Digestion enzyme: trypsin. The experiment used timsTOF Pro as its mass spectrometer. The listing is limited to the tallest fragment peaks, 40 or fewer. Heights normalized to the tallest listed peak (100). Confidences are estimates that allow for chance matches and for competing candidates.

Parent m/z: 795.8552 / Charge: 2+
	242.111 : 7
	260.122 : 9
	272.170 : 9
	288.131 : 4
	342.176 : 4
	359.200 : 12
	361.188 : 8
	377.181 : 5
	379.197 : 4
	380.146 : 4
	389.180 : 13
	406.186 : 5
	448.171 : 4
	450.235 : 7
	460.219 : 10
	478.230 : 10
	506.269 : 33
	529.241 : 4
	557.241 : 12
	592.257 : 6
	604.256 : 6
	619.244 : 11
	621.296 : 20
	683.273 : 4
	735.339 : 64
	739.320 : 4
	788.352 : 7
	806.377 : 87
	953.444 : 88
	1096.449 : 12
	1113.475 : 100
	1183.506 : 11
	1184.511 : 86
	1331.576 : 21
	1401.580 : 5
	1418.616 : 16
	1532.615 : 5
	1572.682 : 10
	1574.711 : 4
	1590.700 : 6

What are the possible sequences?
TASFAC[+57.0215]FANDFSPR, secure

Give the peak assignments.
- y9, 1113.475
- y8, 953.444
- y7, 806.377
- y10, 1184.511
- y6, 735.339
- y4, 506.269
- y11, 1331.576
- y5, 621.296
- y12, 1418.616
- b4-H2O, 389.180
- y3, 359.200
- y9^2+, 557.241
- y9-NH3, 1096.449
- b5-H2O, 460.219
- b5, 478.230
- b3, 260.122
- y2, 272.170
- a5, 450.235
- b3-H2O, 242.111
- p, 1590.700
- int(ASFA), 377.181
- y12-NH3, 1401.580
- y3-NH3, 342.176

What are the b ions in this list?
b3 and b5.